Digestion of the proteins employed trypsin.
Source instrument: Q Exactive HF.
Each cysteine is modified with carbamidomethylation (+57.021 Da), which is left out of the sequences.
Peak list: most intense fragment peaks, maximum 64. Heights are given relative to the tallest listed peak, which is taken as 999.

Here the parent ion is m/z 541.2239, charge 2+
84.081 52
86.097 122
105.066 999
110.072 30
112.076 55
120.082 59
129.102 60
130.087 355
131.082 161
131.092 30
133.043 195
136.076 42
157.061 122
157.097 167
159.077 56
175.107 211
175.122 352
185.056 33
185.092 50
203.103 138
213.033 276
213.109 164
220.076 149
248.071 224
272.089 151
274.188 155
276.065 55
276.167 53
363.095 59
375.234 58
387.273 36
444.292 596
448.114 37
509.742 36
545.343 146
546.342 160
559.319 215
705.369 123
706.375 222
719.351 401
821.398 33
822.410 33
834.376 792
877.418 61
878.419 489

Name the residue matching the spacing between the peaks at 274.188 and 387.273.
The step is 113.085; leucine or isoleucine (L/I) has residue mass 113.084 and matches it.

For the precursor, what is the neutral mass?
1080.433 Da, i.e. (m/z − 1.00728) × 2.

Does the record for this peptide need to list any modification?
No.

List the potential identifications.
SCDCDGIVR (prob. 0.99)

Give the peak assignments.
86.097 = immonium L/I, 133.043 = immonium C(cam), 175.122 = y1, 220.076 = a2, 248.071 = b2, 274.188 = y2, 363.095 = b3, 387.273 = y3, 444.292 = y4, 448.114 = int DCDG, 559.319 = y5, 719.351 = y6, 834.376 = y7

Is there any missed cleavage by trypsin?
Zero missed sites.

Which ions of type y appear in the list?
y1, y2, y3, y4, y5, y6 and y7.